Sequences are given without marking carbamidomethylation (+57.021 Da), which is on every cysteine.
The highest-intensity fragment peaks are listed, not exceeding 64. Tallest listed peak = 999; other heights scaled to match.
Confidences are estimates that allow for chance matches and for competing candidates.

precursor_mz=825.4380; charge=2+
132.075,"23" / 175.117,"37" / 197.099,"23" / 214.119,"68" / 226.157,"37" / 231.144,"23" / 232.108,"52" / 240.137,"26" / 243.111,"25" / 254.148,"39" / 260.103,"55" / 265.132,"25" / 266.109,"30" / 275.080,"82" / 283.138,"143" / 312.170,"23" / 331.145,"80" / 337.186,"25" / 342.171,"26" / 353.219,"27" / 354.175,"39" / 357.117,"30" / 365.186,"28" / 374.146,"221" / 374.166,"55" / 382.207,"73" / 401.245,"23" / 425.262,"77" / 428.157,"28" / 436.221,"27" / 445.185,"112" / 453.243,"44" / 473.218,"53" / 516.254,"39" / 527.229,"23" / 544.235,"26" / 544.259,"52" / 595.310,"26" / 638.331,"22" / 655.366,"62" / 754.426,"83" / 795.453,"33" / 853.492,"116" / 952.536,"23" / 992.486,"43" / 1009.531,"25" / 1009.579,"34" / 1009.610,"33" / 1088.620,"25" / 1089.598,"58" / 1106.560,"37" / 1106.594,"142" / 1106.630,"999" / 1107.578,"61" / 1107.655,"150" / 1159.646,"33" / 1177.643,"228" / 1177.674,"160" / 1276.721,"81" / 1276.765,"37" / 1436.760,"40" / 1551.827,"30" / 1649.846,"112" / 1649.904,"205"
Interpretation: VNCVAPGVVVTELHR
Chance of being right: 99%
PTMs: only the fixed ones; Theoretical neutral mass: 1648.8719 Da; Precursor mass error: -6.3 ppm; Backbone bonds with an ion: 9 of 14; Observed mass: 1648.861 Da; Order not fixed by the main ion series: V1-N2, G7-V8, V10-E12, L13-H14
What each peak is:
175.117,y1
214.119,b2
254.148,internal-PGV
275.080,internal-NC
331.145,internal-CVA
353.219,internal-PGVV
357.117,b3-NH3
374.146,b3
425.262,y3
445.185,internal-NCVA
473.218,b4
527.229,b5-NH3
544.259,b5
638.331,y5-NH3
754.426,y6
853.492,y7
1009.579,y9
1088.620,y10-H2O
1089.598,y10-NH3
1106.630,y10
1159.646,y11-H2O
1177.674,y11
1276.721,y12
1436.760,y13

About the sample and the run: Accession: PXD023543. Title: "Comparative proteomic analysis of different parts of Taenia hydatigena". Derived from Taenia hydatigena. Protease: trypsin. Acquisition was done on TripleTOF 5600.